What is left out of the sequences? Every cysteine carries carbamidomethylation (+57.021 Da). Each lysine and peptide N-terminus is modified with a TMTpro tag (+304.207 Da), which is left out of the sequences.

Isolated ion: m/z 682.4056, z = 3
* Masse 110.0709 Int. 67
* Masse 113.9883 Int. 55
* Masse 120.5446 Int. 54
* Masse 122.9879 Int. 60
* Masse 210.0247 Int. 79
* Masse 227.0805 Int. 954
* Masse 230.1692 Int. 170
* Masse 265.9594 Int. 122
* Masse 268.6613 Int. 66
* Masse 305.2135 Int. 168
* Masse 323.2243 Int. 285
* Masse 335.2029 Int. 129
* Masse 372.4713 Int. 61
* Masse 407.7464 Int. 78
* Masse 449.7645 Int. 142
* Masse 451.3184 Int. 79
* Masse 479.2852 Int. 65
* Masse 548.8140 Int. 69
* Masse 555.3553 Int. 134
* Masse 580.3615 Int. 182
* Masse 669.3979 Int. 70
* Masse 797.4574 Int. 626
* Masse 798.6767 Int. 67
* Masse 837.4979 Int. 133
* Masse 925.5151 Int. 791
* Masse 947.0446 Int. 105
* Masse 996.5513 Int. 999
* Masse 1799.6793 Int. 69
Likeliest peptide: LHNQQAVIGSIEK, probability 99%
Mods: only the fixed ones
Molecular formula: C78[13C]14H155N21[15N]4O26
Theoretical neutral mass: 2044.1926 Da
Error: +1.1 ppm
Bonds covered: 8 of 12
Neutral mass: 2044.195 Da
Residues whose order the peaks leave open: L1-H2, V7-I8, G9-I11
Assigned peaks:
* Masse 110.0709 Int. 67 imm H
* Masse 113.9883 Int. 55 unassigned
* Masse 120.5446 Int. 54 unassigned
* Masse 122.9879 Int. 60 unassigned
* Masse 210.0247 Int. 79 unassigned
* Masse 227.0805 Int. 954 unassigned
* Masse 230.1692 Int. 170 unassigned
* Masse 265.9594 Int. 122 unassigned
* Masse 268.6613 Int. 66 unassigned
* Masse 305.2135 Int. 168 intact tag
* Masse 323.2243 Int. 285 unassigned
* Masse 335.2029 Int. 129 b3++
* Masse 372.4713 Int. 61 unassigned
* Masse 407.7464 Int. 78 unassigned
* Masse 449.7645 Int. 142 unassigned
* Masse 451.3184 Int. 79 y1
* Masse 479.2852 Int. 65 unassigned
* Masse 548.8140 Int. 69 unassigned
* Masse 555.3553 Int. 134 b2
* Masse 580.3615 Int. 182 y2
* Masse 669.3979 Int. 70 b3
* Masse 797.4574 Int. 626 b4
* Masse 798.6767 Int. 67 unassigned
* Masse 837.4979 Int. 133 y5
* Masse 925.5151 Int. 791 b5
* Masse 947.0446 Int. 105 unassigned
* Masse 996.5513 Int. 999 b6
* Masse 1799.6793 Int. 69 unassigned

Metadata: Enzymatic digestion was performed using trypsin. The instrument in this experiment was Orbitrap Exploris 480. Fragment m/z values are singly charged equivalents where a charge could be assigned, and as recorded otherwise.